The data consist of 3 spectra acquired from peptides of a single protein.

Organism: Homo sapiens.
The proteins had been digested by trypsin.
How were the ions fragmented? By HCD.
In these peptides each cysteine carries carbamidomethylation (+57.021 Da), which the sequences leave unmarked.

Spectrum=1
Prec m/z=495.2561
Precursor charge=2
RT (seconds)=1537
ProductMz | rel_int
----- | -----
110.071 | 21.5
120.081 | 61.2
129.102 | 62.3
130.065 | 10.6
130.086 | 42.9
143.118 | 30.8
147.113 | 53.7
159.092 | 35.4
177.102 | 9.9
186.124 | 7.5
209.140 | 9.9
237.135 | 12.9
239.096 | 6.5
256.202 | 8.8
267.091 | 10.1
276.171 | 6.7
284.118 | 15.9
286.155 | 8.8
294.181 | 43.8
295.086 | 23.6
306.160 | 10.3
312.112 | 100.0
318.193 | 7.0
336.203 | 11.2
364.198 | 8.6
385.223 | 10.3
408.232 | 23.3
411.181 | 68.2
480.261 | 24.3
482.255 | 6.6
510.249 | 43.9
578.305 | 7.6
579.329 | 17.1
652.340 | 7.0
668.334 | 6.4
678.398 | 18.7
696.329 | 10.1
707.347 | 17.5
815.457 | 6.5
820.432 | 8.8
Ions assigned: 110.071: imm. H | 120.081: imm. F | 129.102: y1-H2O | 130.086: y1-NH3 | 147.113: y1 | 159.092: imm. W | 209.140: HV-CO internal | 237.135: HV internal | 276.171: y2-H2O | 284.118: a2 | 286.155: VW internal | 294.181: y2 | 312.112: b2 | 336.203: HVV internal | 385.223: VVW internal | 408.232: y6 2+ | 411.181: b3 | 480.261: y3 | 482.255: a4 | 510.249: b4 | 579.329: y4 | 668.334: a5 | 678.398: y5 | 696.329: b5 | 815.457: y6
Peptide call: [Carbamyl]-MHVVWFK
P(correct): 99%

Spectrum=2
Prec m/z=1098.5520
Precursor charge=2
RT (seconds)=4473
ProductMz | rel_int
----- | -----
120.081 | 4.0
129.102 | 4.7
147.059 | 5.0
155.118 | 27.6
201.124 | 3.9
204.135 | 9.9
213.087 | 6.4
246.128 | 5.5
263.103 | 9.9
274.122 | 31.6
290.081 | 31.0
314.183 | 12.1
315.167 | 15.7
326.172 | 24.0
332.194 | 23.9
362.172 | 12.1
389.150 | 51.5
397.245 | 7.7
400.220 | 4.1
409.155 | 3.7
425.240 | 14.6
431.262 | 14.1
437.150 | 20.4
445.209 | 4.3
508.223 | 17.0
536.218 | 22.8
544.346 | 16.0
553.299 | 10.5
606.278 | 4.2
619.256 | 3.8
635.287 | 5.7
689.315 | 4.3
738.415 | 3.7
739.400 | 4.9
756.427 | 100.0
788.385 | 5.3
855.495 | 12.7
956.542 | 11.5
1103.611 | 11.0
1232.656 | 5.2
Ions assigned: 120.081: imm. F | 129.102: y1-H2O | 201.124: VT internal | 204.135: y2 | 213.087: PD internal | 246.128: a2 | 263.103: DF internal | 274.122: b2 | 314.183: y3-H2O | 315.167: y3-NH3 | 326.172: PDL internal | 332.194: y3 | 362.172: DFV internal | 389.150: b3 | 425.240: VPDL internal | 431.262: y4 | 508.223: a4 | 536.218: b4 | 544.346: y5 | 553.299: PDLVQ internal | 635.287: b5 | 738.415: y7-H2O | 739.400: y7-NH3 | 756.427: y7 | 855.495: y8 | 956.542: y9 | 1103.611: y10 | 1232.656: y11
Peptide call: [Carbamyl]-VMDFVTDLEFTVPDLVQGK
P(correct): 99%

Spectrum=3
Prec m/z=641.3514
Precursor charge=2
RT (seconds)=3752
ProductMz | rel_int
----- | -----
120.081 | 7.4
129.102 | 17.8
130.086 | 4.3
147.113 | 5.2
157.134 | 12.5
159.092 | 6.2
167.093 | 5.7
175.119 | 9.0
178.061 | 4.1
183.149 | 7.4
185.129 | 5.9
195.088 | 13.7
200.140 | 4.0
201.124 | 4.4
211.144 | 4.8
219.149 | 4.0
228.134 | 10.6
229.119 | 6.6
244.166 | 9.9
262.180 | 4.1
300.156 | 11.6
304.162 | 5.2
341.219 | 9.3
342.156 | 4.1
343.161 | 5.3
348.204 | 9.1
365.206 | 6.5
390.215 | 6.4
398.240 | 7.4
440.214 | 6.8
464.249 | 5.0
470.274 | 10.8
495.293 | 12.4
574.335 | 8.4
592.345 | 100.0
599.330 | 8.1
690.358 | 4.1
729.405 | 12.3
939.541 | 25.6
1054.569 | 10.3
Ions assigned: 129.102: y1-H2O | 130.086: y1-NH3 | 147.113: y1 | 183.149: PL-CO internal | 200.140: a2 | 201.124: LD-CO internal | 211.144: PL internal | 228.134: b2 | 229.119: LD internal | 244.166: y2 | 341.219: y3 | 343.161: b3 | 348.204: PLH internal | 365.206: y7 2+ | 398.240: y4 | 440.214: b4 | 470.274: y9 2+ | 495.293: y5 | 592.345: y6 | 599.330: PLHPPG internal | 690.358: b6 | 729.405: y7 | 939.541: y9 | 1054.569: y10
Peptide call: [Carbamyl]-ALDPLHPPGPPK
P(correct): 99%

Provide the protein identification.
Titin (TTN, Q8WZ42).